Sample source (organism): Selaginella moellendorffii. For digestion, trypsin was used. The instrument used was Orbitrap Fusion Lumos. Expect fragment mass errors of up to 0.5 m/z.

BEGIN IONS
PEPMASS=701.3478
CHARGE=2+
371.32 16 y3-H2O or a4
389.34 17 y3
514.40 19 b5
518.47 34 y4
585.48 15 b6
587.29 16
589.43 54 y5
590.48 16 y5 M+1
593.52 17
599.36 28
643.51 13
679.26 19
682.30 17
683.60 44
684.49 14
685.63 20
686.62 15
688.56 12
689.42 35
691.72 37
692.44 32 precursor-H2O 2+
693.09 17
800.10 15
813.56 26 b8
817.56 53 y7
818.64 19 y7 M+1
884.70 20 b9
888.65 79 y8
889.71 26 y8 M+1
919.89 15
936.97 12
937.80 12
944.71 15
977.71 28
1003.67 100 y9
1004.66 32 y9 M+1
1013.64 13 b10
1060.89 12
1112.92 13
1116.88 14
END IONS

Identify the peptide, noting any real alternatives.
LGDLDADLAEVDR (confidence 99%)

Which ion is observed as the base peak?
m/z 1003.67 represents y9, namely the last 9 residues (DADLAEVDR), charge 1+.

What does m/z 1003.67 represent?
Ion y9 is the peak at m/z 1003.67: the last 9 residues (DADLAEVDR), charge 1+.

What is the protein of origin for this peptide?
Metaxin (SELMODRAFT_447229, D8SXW1), residues 83 to 95 (shared; other genes: 1).

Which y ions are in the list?
y3, y4, y5, y7, y8 and y9.